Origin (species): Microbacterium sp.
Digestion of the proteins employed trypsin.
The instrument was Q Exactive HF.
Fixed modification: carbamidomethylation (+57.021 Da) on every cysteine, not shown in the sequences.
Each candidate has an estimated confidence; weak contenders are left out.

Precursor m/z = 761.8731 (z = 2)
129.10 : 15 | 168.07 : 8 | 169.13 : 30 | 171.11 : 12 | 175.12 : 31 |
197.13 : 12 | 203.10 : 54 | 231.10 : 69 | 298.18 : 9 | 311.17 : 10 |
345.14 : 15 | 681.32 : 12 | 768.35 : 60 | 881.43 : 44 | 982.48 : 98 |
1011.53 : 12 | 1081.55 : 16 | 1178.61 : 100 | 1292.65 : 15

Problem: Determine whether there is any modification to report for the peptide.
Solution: Negative.

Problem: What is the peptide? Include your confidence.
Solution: TENPVTLSETFER
Confidence: 99%
Other contenders: none

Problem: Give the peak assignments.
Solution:
175.12: y1 +R
681.32: y5
768.35: y6 +S
881.43: y7 +L
982.48: y8 +T
1081.55: y9 +V
1178.61: y10 +P
1292.65: y11 +N
231.10: b2 +TE
345.14: b3 +N
203.10: a2
169.13: internal PV-CO
197.13: internal PV
298.18: internal PVT
311.17: internal NPV

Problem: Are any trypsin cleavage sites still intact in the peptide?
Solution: No missed sites.

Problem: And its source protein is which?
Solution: Magnesium transport protein CorA (corA, A0AAJ5VAY1, Microbacterium maritypicum), residues 15 to 27.

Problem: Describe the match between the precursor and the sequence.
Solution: The deviation from the calculated m/z of 761.8728 is +0.4 ppm.

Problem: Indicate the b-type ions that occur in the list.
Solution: b2 and b3.